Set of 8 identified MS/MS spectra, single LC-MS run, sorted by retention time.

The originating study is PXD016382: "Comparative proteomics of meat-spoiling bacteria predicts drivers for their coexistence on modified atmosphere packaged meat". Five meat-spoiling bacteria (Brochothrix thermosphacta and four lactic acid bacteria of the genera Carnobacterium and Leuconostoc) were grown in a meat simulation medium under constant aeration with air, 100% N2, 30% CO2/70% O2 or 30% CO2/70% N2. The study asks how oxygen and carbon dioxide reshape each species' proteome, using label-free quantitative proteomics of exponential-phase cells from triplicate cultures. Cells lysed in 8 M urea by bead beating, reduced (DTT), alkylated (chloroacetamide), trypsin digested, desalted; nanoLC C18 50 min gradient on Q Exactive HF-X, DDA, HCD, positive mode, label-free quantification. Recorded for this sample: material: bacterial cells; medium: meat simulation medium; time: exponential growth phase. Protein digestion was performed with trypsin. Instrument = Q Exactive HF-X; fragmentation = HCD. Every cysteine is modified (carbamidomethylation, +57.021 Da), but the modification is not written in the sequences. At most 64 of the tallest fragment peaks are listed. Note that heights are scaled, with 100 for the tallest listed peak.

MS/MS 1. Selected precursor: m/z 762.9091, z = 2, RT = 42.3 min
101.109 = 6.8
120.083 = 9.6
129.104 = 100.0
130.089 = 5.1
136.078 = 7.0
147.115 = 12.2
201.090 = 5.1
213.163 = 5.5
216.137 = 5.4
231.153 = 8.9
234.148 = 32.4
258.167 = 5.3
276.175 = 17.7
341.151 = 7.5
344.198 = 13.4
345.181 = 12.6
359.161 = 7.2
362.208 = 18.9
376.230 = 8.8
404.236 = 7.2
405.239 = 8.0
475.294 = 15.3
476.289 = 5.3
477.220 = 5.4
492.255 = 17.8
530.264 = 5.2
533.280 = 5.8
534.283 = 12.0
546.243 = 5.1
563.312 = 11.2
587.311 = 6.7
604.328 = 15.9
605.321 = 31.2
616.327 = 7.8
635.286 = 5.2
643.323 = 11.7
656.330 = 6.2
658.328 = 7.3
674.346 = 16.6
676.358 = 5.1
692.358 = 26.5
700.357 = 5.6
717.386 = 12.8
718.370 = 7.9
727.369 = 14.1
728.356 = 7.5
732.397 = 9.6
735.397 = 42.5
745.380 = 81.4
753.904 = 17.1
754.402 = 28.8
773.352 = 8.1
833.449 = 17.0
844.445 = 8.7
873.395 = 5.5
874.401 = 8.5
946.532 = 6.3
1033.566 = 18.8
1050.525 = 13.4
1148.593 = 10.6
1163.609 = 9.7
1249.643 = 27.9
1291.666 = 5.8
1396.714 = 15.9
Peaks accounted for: 147.115 = y1, 234.148 = y2, 362.208 = y3, 475.294 = y4, 732.397 = y6, 833.449 = y7, 946.532 = y8, 1033.566 = y9, 1148.593 = y10, 1249.643 = y11, 1396.714 = y12, 276.175 = b2, 492.255 = b4, 1050.525 = b9, 1163.609 = b10, 1291.666 = b11, 129.104 = y1-H2O, 130.089 = y1-NH3, 216.137 = y2-H2O, 344.198 = y3-H2O, 345.181 = y3-NH3, 587.311 = y5-NH3, 101.109 = a1, 753.904 = precursor-H2O(2+), 754.402 = precursor-NH3(2+), 341.151 = internal TQE-H2O, 359.161 = internal TQE, 120.083 = immonium F
Call: KFTDSLTQEIQSK
Assignment confidence: 99%
Error: +13.4 ppm; Share of listed intensity explained: 52%; Bond coverage: 11 of 12; Organism: Brochothrix thermosphacta; Stretches of unproven order: Q8-E9

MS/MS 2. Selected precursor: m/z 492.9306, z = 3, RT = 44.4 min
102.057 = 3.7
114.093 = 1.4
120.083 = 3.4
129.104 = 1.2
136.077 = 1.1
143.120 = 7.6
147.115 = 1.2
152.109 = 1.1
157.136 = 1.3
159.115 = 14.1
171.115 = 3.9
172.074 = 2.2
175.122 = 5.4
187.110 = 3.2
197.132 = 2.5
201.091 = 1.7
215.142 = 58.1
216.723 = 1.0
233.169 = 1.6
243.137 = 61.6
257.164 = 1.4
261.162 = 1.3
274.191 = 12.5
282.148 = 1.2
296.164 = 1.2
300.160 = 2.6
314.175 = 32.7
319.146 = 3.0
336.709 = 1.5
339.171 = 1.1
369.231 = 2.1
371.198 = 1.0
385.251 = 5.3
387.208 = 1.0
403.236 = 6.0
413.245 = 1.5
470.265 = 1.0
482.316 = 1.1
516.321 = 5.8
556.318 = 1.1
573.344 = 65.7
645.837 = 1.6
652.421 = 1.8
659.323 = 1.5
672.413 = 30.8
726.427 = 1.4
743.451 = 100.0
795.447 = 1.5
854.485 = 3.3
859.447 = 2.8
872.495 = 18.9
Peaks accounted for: 147.115 = y1, 659.323 = y5, 859.447 = y7, 645.837 = y11(2+), 187.110 = b2, 129.104 = y1-H2O, 795.447 = y7-CH4SO, 159.115 = a2, 120.083 = immonium F
Call: SVGNFITVHDM[Oxidation]LK
Assignment confidence: 90%
Error: +17.4 ppm; Share of listed intensity explained: 6%; Bond coverage: 4 of 12; Organism: Brochothrix thermosphacta; Stretches of unproven order: S1-V2, G3-I6, T7-V8, H9-L12
Probable second peptide in the scan: LEAVGLEVR, charge 2, m/z 493.29; its peaks: 175.122 = y1, 243.137 = b2, 274.191 = y2, 314.175 = b3, 403.236 = y3, 413.245 = b4, 470.265 = b5, 516.321 = y4, 573.344 = y5, 672.413 = y6, 743.451 = y7, 872.495 = y8

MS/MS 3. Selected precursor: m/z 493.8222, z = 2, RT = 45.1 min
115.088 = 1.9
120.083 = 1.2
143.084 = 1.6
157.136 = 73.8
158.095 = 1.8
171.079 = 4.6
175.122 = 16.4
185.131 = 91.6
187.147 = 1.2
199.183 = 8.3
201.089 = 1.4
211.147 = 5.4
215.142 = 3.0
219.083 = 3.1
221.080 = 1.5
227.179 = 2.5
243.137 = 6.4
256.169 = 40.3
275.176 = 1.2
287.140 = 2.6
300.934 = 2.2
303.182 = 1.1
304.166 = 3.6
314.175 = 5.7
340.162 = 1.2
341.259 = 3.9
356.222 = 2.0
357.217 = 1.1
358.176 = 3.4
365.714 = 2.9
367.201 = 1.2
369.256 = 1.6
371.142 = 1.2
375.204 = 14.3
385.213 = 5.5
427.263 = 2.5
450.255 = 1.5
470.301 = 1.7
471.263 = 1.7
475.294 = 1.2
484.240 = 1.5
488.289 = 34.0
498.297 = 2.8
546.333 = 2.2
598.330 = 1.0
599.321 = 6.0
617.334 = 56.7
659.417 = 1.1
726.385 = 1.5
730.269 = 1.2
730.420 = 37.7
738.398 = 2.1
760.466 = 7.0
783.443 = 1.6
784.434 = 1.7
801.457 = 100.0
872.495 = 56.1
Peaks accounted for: 275.176 = y2, 475.294 = y4, 546.333 = y5, 659.417 = y6, 760.466 = y7, 227.179 = b2, 199.183 = a2
Call: IITIASIQK
Assignment confidence: 90%
Error: +12.8 ppm; Share of listed intensity explained: 4%; Bond coverage: 5 of 8; Organism: Brochothrix thermosphacta; Stretches of unproven order: S6-I7, Q8-K9
Probable second peptide in the scan: IAALELAER, charge 2, m/z 493.29; its peaks: 175.122 = y1, 185.131 = b2, 256.169 = b3, 304.166 = y2, 369.256 = b4, 375.204 = y3, 488.289 = y4, 498.297 = b5, 617.334 = y5, 730.420 = y6, 801.457 = y7, 872.495 = y8

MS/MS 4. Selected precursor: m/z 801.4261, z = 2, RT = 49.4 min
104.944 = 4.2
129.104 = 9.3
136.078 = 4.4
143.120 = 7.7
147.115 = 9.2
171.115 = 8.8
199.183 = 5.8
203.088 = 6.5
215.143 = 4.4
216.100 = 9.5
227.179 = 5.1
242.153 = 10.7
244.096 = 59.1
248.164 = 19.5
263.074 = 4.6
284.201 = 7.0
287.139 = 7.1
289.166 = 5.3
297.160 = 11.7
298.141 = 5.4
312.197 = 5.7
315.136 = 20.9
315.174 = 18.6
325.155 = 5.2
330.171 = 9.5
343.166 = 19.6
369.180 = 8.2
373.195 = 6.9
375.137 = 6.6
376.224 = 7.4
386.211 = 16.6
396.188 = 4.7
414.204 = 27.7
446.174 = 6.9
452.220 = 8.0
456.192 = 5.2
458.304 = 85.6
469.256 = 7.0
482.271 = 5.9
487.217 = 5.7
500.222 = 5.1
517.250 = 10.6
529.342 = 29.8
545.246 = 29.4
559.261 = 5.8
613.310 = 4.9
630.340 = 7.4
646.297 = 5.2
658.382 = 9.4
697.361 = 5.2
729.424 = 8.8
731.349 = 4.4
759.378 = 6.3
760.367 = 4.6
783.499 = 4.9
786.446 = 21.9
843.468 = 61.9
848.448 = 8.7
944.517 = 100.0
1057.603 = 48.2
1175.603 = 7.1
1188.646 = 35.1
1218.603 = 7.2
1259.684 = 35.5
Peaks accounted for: 147.115 = y1, 248.164 = y2, 458.304 = y4, 529.342 = y5, 658.382 = y6, 729.424 = y7, 786.446 = y8, 843.468 = y9, 944.517 = y10, 1057.603 = y11, 1188.646 = y12, 1259.684 = y13, 630.340 = y13(2+), 244.096 = b3, 343.166 = b4, 414.204 = b5, 545.246 = b6, 759.378 = b8, 129.104 = y1-H2O, 325.155 = b4-H2O, 216.100 = a3, 386.211 = a5, 517.250 = a6, 143.120 = internal AV-CO, 171.115 = internal AV, 203.088 = internal AM, 215.143 = internal IT, 242.153 = internal AVA, 287.139 = internal TGGA, 298.141 = internal EAP, 312.197 = internal PIT, 315.136 = internal GGAE, 369.180 = internal AEAP, 373.195 = internal AVAM
Call: GDAVAMITGGAEAPITK
Assignment confidence: 99%
Error: +15.3 ppm; Share of listed intensity explained: 79%; Bond coverage: 13 of 16; Organism: Brochothrix thermosphacta; Stretches of unproven order: G1-A3, P14-I15

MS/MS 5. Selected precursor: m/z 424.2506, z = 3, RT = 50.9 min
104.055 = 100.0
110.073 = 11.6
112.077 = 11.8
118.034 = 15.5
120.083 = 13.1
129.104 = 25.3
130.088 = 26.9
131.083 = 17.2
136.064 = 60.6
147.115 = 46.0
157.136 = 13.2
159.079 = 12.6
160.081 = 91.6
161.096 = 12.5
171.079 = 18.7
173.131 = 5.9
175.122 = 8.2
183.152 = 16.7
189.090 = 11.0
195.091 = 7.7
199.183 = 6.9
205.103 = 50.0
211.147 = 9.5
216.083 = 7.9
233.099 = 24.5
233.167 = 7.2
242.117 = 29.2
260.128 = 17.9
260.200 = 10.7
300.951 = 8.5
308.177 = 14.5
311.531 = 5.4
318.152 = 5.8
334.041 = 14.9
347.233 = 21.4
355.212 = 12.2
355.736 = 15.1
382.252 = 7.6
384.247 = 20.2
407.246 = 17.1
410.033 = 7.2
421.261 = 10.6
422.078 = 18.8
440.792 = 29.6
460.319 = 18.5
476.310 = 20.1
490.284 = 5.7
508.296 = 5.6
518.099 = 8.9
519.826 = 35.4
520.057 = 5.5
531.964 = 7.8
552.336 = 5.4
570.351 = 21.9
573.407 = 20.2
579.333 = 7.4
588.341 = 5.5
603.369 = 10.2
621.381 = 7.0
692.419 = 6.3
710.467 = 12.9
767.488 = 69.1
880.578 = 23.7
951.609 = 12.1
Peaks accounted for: 147.115 = y1, 260.200 = y2, 347.233 = y3, 460.319 = y4, 573.407 = y5, 710.467 = y6, 355.736 = y6(2+), 767.488 = y7, 384.247 = y7(2+), 880.578 = y8, 440.792 = y8(2+), 951.609 = y9, 476.310 = y9(2+), 519.826 = y10(2+), 570.351 = y11(2+), 233.099 = b2, 129.104 = y1-H2O, 130.088 = y1-NH3, 205.103 = a2, 131.083 = internal SA-CO, 159.079 = internal SA, 161.096 = internal TS-CO, 171.079 = internal TS-H2O, 189.090 = internal TS, 195.091 = internal GH, 242.117 = internal TSA-H2O, 260.128 = internal TSA, 308.177 = internal IGH, 421.261 = internal IGHL, 104.055 = immonium M, 110.073 = immonium H
Call: MTSAIGHLLSIK
Assignment confidence: 99%
Error: +14.5 ppm; Share of listed intensity explained: 63%; Bond coverage: 11 of 11; Stretches of unproven order: none

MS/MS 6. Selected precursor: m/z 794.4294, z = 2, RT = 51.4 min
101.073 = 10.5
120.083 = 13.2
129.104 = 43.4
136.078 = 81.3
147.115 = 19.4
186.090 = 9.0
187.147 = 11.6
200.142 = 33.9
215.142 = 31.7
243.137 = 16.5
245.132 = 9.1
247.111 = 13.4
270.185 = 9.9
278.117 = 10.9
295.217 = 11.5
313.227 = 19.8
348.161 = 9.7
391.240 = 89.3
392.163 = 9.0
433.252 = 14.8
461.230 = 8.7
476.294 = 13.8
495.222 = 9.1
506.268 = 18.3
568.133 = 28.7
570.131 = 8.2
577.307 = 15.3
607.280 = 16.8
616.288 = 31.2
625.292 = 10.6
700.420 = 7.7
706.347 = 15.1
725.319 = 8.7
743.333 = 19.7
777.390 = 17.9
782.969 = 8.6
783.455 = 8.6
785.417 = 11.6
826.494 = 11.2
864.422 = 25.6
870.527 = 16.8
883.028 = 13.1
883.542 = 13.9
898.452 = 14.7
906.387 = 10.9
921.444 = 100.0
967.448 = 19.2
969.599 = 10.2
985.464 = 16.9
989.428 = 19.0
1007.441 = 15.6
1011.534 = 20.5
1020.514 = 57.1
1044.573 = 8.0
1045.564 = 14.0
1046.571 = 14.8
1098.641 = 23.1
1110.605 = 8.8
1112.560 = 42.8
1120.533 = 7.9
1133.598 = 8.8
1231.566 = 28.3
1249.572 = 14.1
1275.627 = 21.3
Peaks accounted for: 147.115 = y1, 1112.560 = y9, 1275.627 = y10, 200.142 = b2, 313.227 = b3, 476.294 = b4, 129.104 = y1-H2O, 295.217 = b3-H2O, 785.417 = precursor-H2O(2+), 120.083 = immonium F, 136.078 = immonium Y
Call: AKIYPYLMFENAK
Assignment confidence: 90%
Error: +17.3 ppm; Share of listed intensity explained: 24%; Bond coverage: 4 of 12; Stretches of unproven order: A1-K2, P5-A12
Probable second peptide in the scan: ELPKGDDETYTIVGSAEADPFK, charge 3, m/z 794.73; its peaks: 243.137 = b2, 391.240 = y3, 506.268 = y4, 577.307 = y5, 706.347 = y6, 777.390 = y7, 864.422 = y8, 921.444 = y9, 985.464 = b9, 1020.514 = y10, 1133.598 = y11, 1249.572 = b11

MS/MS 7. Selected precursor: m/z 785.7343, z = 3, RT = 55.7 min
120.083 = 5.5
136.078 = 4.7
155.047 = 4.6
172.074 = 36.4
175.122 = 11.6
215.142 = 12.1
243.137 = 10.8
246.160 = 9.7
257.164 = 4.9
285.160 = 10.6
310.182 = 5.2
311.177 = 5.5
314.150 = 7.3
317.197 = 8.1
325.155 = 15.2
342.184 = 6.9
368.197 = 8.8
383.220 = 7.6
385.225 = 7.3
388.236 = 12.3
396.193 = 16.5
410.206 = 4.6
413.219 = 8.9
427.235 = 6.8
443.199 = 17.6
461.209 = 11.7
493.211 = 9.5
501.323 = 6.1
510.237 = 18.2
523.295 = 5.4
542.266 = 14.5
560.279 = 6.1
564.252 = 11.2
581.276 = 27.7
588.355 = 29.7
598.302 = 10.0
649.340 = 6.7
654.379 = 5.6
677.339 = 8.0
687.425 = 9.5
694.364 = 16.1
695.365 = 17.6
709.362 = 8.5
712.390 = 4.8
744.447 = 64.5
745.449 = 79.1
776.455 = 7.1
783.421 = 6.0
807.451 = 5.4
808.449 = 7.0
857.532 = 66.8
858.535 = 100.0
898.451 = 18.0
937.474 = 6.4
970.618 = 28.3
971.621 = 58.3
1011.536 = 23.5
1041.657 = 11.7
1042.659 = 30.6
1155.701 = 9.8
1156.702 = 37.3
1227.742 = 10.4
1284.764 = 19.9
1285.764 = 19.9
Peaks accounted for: 310.182 = y2, 523.295 = y4, 709.362 = y6, 937.474 = y8, 243.137 = b2, 560.279 = y10-NH3(2+), 215.142 = a2, 120.083 = immonium F, 136.078 = immonium Y
Call: ELIYSFHELSAQDIADNVYK
Assignment confidence: 90%
Error: +16.1 ppm; Share of listed intensity explained: 6%; Bond coverage: 5 of 19; Stretches of unproven order: E1-L2, I3-Q12, D13-I14, A15-D16, N17-V18, Y19-K20
Probable second peptide in the scan: GNLGANAILGVSIAAAR, charge 2, m/z 784.46; its peaks: 172.074 = b2, 175.122 = y1, 246.160 = y2, 285.160 = b3, 317.197 = y3, 342.184 = b4, 388.236 = y4, 413.219 = b5, 501.323 = y5, 588.355 = y6, 598.302 = b7, 687.425 = y7, 744.447 = y8, 857.532 = y9, 970.618 = y10, 1041.657 = y11, 1155.701 = y12

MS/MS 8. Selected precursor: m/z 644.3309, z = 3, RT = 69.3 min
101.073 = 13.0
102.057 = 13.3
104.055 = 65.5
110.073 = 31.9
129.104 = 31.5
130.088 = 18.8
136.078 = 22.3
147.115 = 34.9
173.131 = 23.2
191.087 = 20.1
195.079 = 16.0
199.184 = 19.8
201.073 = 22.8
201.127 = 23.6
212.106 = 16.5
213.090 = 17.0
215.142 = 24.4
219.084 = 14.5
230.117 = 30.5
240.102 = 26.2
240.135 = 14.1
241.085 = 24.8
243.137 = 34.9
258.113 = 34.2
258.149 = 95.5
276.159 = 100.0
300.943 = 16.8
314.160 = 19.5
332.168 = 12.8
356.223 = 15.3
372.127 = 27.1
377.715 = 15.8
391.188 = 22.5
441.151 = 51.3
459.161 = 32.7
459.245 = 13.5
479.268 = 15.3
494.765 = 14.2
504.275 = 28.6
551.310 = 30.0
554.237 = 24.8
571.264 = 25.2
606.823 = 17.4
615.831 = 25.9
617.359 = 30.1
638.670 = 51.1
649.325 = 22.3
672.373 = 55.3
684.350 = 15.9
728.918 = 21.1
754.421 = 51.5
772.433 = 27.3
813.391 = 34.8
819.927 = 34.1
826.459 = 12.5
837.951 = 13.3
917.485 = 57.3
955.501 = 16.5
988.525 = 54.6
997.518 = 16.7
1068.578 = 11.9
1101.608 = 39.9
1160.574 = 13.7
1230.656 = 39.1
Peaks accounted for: 147.115 = y1, 276.159 = y2, 391.188 = y3, 504.275 = y4, 617.359 = y5, 754.421 = y6, 377.715 = y6(2+), 917.485 = y7, 459.245 = y7(2+), 988.525 = y8, 494.765 = y8(2+), 1101.608 = y9, 551.310 = y9(2+), 1230.656 = y10, 615.831 = y10(2+), 672.373 = y11(2+), 728.918 = y12(2+), 772.433 = y13(2+), 241.085 = b2, 129.104 = y1-H2O, 130.088 = y1-NH3, 258.149 = y2-H2O, 606.823 = y10-H2O(2+), 213.090 = a2, 173.131 = internal SL-CO, 201.127 = internal SL, 215.142 = internal IE-CO, 243.137 = internal IE, 356.223 = internal LIE, 479.268 = internal HILD, 101.073 = immonium Q, 102.057 = immonium E, 104.055 = immonium M, 110.073 = immonium H, 136.078 = immonium Y
Call: [Gln->pyro-Glu]-QEM[Oxidation]SLIELAYHILDEK
Assignment confidence: 99%
Error: +16.3 ppm; Share of listed intensity explained: 63%; Bond coverage: 14 of 15; Organism: Brochothrix thermosphacta; Stretches of unproven order: Q1-E2